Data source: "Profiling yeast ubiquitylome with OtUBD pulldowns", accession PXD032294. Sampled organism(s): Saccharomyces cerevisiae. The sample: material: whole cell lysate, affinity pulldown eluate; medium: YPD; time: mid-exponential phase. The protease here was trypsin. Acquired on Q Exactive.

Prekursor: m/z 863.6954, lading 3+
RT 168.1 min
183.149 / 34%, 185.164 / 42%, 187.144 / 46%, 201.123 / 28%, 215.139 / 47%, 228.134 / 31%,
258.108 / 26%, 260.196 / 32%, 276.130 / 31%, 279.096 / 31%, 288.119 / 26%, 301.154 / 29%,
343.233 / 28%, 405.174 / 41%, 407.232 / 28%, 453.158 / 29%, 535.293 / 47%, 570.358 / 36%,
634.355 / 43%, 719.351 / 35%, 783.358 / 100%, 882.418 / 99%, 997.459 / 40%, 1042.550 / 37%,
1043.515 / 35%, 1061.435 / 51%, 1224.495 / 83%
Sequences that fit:
* ITYSSDYFQEMYDYC[+45.9877]VQM[+15.9949]IK: 90%
PTMs: methylthio (MMTS) blocking on C15 and oxidation on M18
Elemental formula: C115H165N23O37S4
Precursor mass error: +0.9 ppm
Explained intensity: 73%
Bond coverage: 8 of 19
Source protein: Glutamate--tRNA ligase, cytoplasmic (GUS1, P46655)
Protein positions: 270-289
Precursor neutral mass: 2588.064 Da
Stretches of unproven order: I1-T2, Y3-M11, D13-Y14, I19-K20
Annotation:
783.358	y6
882.418	y7-CH4SO
1224.495	y9
1061.435	y8
535.293	y4
215.139	b2
187.144	a2
634.355	y5
405.174	FQE internal
570.358	y5-CH4SO
719.351	y6-CH4SO
260.196	y2
228.134	VQ internal
279.096	DY internal
453.158	YSSD internal
343.233	y3-CH4SO
407.232	y3
258.108	QE internal